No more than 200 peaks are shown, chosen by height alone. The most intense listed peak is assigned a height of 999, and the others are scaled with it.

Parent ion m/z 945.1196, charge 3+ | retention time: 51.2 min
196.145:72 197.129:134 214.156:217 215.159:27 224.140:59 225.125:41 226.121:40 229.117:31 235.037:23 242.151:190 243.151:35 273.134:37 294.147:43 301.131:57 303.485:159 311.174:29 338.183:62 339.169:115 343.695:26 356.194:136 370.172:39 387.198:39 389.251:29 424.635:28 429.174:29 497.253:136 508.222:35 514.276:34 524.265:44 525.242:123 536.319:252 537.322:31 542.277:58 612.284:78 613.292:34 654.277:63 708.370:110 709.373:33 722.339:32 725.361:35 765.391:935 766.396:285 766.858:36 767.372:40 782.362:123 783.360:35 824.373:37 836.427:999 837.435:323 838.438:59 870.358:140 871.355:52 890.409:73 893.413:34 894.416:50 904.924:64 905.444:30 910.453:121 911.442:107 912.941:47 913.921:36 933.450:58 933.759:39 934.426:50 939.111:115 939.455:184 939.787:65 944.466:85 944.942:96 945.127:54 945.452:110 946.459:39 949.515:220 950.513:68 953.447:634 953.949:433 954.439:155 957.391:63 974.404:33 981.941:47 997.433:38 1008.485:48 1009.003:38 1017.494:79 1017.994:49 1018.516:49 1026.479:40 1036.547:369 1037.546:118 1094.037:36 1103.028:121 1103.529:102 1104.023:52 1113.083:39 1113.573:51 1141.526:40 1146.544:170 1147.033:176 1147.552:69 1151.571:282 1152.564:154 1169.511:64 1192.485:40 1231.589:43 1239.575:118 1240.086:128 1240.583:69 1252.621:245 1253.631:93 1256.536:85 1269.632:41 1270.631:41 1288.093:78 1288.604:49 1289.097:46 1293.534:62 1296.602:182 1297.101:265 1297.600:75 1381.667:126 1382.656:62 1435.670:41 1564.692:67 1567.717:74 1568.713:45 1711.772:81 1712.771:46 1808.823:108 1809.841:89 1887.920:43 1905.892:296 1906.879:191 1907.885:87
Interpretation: QLNWSGNKPPGSGEETDSLAGGDFTLR
Estimated confidence: 0.99
Mods: none; Molecular formula: C121H185N35O44; Monoisotopic mass: 2832.3315 Da; Share of listed intensity explained: 72%; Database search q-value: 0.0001; Protein: Protein DPCD (Dmel\CG13901, Q9W0M5); Measured neutral mass: 2832.337 Da; Stretches of unproven order: Q1-L2, G6-N7, G11-S12, G13-E14, G22-D23, T25-R27
Explained peaks: 836.427 y8; 765.391 y7; 953.447 y19²⁺; 953.949 y19²⁺ M+1; 1036.547 y10; 837.435 y8 M+1; 1905.892 y19; 766.396 y7 M+1; 1151.571 y11; 1297.101 y25²⁺ M+1; 536.319 y4; 1252.621 y12; 949.515 y9; 214.156 a2; 242.151 b2; 1296.602 y25²⁺; 1146.544 y23²⁺; 356.194 b3; 1240.086 y24²⁺ M+1; 1381.667 y13; 782.362 b7-H2O; 525.242 b4-NH3; 1103.028 y22²⁺; 910.453 b8-H2O; 1037.546 y10 M+1; 1239.575 y24²⁺; 339.169 b3-NH3; 939.111 precursor-H2O³⁺; 708.370 y6; 1808.823 y18; 911.442 b8-NH3; 1103.529 y22²⁺ M+1; 1253.631 y12 M+1; 1809.841 y18 M+1; 1711.772 y17; 1017.494 y20²⁺; 612.284 b5-NH3; 1288.093 y25-NH3²⁺; 1297.600 y25²⁺ M+2; 1567.717 y15; 890.409 b17-H2O²⁺; 1240.583 y24²⁺ M+2; 950.513 y9 M+1; 1564.692 b15-NH3; 904.924 y18²⁺; 338.183 b3-H2O; 224.140 b2-H2O; 838.438 y8 M+2; 542.277 b4; 301.131 int NW; 1104.023 y22²⁺ M+2; 1288.604 y25-NH3²⁺ M+1; 1017.994 y20²⁺ M+1; 1008.485 b9-NH3; 1289.097 y25-NH3²⁺ M+2; 1712.771 y17 M+1; 1568.713 y15 M+1; 524.265 b4-H2O; 1435.670 b14-NH3; 225.125 b2-NH3; 1026.479 b20-NH3²⁺; 387.198 int SGNK; 273.134 int NW-CO; 783.360 b7-H2O M+1; 613.292 b5-NH3 M+1; 514.276 a4; 709.373 y6 M+1; 537.322 y4 M+1; 389.251 y3; 215.159 a2 M+1

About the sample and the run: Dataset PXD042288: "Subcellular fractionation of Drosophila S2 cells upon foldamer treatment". The sample is from Drosophila melanogaster. The sample: material: cultured cells; medium: Schneider's Drosophila medium; time: 48 h. The enzyme used for digestion was trypsin. Mass spectrometer Q Exactive HF, fragmentation HCD.